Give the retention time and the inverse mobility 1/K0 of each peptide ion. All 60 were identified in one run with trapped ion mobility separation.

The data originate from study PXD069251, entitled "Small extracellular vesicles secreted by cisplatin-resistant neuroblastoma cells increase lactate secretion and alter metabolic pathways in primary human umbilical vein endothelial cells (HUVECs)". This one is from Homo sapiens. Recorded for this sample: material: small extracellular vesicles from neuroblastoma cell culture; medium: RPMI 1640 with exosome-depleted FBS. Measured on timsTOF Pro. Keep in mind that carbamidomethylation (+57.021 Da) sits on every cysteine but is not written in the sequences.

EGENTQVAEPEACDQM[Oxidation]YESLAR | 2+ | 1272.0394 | 27.0 min | 1.230
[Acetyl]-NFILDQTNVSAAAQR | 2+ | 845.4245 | 39.7 min | 1.078
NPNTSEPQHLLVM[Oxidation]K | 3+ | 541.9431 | 18.1 min | 0.822
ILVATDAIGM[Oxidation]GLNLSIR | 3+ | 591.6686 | 46.9 min | 0.906
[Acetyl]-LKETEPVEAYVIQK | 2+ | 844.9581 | 31.0 min | 1.072
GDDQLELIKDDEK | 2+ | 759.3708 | 23.3 min | 1.043
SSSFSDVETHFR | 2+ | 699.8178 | 23.6 min | 1.005
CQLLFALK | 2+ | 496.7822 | 38.2 min | 0.848
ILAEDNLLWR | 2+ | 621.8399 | 40.0 min | 0.919
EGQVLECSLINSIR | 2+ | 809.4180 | 39.8 min | 1.056
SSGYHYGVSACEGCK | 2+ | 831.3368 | 12.5 min | 1.035
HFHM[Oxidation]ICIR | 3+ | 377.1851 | 12.5 min | 0.748
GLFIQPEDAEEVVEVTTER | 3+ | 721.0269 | 48.9 min | 0.960
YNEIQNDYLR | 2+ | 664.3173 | 24.7 min | 0.927
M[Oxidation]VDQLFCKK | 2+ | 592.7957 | 16.0 min | 0.898
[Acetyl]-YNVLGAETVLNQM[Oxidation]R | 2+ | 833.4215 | 44.4 min | 1.103
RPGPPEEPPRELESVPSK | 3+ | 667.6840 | 19.0 min | 0.908
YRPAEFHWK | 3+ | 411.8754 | 17.8 min | 0.732
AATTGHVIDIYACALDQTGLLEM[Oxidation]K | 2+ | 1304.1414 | 46.2 min | 1.345
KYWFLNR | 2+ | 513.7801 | 28.2 min | 0.845
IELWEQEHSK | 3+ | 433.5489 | 20.4 min | 0.740
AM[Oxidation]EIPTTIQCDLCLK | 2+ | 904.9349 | 37.9 min | 1.113
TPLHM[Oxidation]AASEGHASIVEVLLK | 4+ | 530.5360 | 34.1 min | 0.865
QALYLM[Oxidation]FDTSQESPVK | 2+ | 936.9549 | 38.0 min | 1.127
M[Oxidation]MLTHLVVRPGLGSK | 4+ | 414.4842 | 25.6 min | 0.800
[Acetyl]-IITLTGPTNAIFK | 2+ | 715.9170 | 54.9 min | 0.978
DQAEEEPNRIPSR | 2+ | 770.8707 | 12.6 min | 0.993
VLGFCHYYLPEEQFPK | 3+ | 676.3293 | 39.9 min | 0.894
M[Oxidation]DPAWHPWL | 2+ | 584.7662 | 41.7 min | 0.875
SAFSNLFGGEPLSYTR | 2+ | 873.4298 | 46.1 min | 1.092
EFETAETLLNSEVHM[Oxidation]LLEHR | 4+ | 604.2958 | 52.4 min | 0.849
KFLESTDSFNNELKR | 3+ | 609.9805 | 23.3 min | 0.879
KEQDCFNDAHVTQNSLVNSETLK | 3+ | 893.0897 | 25.5 min | 0.975
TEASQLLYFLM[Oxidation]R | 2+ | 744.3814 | 48.8 min | 0.994
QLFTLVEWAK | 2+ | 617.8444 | 46.8 min | 0.929
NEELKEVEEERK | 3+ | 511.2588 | 11.4 min | 0.781
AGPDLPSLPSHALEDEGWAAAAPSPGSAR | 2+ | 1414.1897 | 41.3 min | 1.368
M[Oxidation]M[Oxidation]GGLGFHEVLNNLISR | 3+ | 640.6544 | 41.7 min | 0.857
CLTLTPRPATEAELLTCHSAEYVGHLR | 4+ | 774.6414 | 37.1 min | 1.005
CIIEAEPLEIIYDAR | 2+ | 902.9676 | 51.3 min | 1.107
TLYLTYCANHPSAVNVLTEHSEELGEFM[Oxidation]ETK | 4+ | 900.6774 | 40.8 min | 1.095
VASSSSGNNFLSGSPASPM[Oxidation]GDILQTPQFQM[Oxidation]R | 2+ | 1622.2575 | 41.4 min | 1.395
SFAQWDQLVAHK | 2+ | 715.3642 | 33.1 min | 1.005
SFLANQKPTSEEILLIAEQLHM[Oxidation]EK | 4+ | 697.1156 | 43.9 min | 0.974
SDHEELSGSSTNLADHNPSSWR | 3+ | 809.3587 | 21.7 min | 0.926
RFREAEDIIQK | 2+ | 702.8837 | 15.5 min | 1.022
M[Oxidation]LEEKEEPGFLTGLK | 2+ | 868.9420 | 30.9 min | 1.123
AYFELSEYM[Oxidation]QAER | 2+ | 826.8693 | 33.2 min | 1.051
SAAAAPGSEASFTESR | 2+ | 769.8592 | 17.8 min | 0.988
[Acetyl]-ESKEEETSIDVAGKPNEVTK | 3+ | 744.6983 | 18.0 min | 1.012
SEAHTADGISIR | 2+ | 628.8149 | 13.9 min | 0.924
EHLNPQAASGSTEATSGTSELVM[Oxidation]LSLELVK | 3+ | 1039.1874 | 52.1 min | 1.109
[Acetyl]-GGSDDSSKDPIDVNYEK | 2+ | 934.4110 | 20.2 min | 1.085
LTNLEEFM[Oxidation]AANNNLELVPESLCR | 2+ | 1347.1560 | 48.0 min | 1.346
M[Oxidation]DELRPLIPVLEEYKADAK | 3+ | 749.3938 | 40.1 min | 1.011
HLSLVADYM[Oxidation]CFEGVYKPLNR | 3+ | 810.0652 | 38.6 min | 1.003
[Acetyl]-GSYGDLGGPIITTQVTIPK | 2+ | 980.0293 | 44.4 min | 1.173
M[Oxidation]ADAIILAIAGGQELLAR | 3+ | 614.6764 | 56.5 min | 0.944
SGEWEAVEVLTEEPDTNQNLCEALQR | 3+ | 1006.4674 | 48.9 min | 1.037
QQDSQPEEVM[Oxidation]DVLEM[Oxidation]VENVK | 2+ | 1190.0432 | 45.8 min | 1.254